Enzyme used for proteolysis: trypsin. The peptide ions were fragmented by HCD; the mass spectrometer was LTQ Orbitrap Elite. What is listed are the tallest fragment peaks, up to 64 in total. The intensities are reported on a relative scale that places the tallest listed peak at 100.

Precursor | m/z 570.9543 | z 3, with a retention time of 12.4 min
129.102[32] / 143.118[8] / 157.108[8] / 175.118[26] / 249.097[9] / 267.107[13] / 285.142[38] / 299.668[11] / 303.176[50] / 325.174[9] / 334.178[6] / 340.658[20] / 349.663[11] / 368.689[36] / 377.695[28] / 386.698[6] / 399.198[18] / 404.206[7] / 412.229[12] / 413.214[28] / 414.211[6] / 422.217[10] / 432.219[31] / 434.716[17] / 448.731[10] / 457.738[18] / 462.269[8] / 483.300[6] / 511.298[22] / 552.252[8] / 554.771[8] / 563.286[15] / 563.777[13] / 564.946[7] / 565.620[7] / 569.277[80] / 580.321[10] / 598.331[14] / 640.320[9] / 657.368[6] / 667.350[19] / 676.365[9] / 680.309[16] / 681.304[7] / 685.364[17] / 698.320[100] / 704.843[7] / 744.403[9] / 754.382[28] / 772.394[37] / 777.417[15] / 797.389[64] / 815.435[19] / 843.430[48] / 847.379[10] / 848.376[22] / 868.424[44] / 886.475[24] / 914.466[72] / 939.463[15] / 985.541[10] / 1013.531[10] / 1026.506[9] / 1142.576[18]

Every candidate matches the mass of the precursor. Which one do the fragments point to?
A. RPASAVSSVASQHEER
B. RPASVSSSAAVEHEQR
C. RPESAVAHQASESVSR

RPASVSSSAAVEHEQR (B). Totals of matched b and y ions: 5 for A, 27 for B and 2 for C.

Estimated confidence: very high, 99%
What each peak is: 157.108 is y1-H2O; 175.118 is y1; 249.097 is internal-EH-H2O; 267.107 is internal-EH; 285.142 is y4^2; 299.668 is b6^2; 303.176 is y2; 334.178 is b7-H2O^2; 340.658 is y5-H2O^2; 349.663 is y5^2; 377.695 is b8-H2O^2; 386.698 is b8^2; 399.198 is y6^2; 412.229 is b4; 413.214 is b9-H2O^2; 414.211 is y3-H2O; 422.217 is b9^2; 432.219 is y3; 434.716 is y7^2; 448.731 is b10-H2O^2; 457.738 is b10^2; 483.300 is a5; 511.298 is b5; 552.252 is y4-NH3; 564.946 is p-H2O^3; 569.277 is y4; 580.321 is b6-H2O; 598.331 is b6; 640.320 is b13^2; 657.368 is a7; 667.350 is b7-H2O; 680.309 is y5-H2O; 685.364 is b7; 698.320 is y5; 704.843 is b14^2; 744.403 is a8; 754.382 is b8-H2O; 772.394 is b8; 797.389 is y6; 815.435 is a9; 843.430 is b9; 868.424 is y7; 886.475 is a10; 914.466 is b10; 939.463 is y8; 985.541 is a11; 1013.531 is b11; 1142.576 is b12